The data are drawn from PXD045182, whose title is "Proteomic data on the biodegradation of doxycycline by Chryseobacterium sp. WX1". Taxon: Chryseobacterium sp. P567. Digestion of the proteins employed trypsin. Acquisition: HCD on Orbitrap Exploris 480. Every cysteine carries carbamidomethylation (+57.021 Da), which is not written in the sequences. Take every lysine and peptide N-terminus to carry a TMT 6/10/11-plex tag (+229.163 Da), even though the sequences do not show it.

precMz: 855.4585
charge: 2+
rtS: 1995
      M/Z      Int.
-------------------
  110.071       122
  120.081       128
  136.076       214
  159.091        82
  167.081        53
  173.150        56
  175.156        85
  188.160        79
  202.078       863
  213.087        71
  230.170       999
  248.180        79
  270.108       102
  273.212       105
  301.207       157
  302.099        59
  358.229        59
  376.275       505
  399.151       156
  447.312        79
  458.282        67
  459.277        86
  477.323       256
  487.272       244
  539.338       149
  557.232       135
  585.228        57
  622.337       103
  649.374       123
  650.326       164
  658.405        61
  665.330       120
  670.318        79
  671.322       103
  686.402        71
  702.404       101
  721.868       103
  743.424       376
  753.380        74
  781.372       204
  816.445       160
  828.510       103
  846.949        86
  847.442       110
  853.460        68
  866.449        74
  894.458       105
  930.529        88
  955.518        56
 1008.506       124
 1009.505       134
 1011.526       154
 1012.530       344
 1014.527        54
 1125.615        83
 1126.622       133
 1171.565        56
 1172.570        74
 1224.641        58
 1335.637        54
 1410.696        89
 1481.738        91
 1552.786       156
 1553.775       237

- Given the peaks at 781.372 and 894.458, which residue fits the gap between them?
  The step is 113.086; leucine or isoleucine (L/I) has residue mass 113.084 and matches it.

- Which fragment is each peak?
  136.076: immonium Y, 230.170: tag ion, 273.212: a1, 301.207: b1, 358.229: b2, 376.275: y1, 459.277: a3, 487.272: b3, 539.338: y2, 702.404: y3, 753.380: a5, 781.372: b5, 816.445: y4, 894.458: b6, 1008.506: b7, 1009.505: b7 M+1, 1171.565: b8, 1172.570: b8 M+1, 1335.637: y8-NH3

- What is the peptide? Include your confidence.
  AGEYMINYYK 0.90

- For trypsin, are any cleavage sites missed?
  It has none.